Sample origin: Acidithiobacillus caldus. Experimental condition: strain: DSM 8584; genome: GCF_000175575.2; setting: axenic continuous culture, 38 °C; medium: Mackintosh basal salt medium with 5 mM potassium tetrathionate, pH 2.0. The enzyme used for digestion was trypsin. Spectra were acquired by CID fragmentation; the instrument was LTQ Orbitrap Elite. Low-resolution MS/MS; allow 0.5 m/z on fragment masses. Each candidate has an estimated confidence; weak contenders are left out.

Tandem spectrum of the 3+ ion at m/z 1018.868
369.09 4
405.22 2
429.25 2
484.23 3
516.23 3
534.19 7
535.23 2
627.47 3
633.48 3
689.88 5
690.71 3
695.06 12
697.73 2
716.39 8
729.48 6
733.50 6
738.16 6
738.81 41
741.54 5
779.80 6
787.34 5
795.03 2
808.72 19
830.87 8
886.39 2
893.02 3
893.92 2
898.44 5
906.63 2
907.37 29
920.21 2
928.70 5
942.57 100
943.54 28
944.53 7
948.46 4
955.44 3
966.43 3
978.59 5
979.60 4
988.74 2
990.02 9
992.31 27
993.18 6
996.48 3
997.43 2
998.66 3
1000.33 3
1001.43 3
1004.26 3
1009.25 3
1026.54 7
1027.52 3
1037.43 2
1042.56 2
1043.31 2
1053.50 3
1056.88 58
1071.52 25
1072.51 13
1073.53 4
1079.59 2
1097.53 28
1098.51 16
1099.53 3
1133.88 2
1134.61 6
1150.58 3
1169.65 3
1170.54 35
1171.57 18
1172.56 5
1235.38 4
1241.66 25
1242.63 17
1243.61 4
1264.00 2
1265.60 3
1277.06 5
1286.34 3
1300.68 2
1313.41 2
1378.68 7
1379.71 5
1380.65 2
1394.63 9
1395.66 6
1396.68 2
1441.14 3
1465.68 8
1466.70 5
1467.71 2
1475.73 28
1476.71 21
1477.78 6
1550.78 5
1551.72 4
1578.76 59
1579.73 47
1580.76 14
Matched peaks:
y8	942.57
b21++	1056.88
y13++	738.81
y10	1170.54
b18++	907.37
y8 isotope	943.54
y13	1475.73
b20++	992.31
y11	1241.66
y9	1071.52
y13 isotope	1476.71
y23+++	808.72
y10 isotope	1171.57
y11 isotope	1242.63
y9 isotope	1072.51
y15++	830.87
y6	716.39
y9-H2O	1053.50
y4	484.23
y14++	795.03
Call: [+43.0058]-SSVLSDRPAAAPAEALPHAVEPEMTPLVR
Assignment confidence: 50%
Competing matches: anything else (confidence 50%)
Precursor neutral mass: 3053.582 Da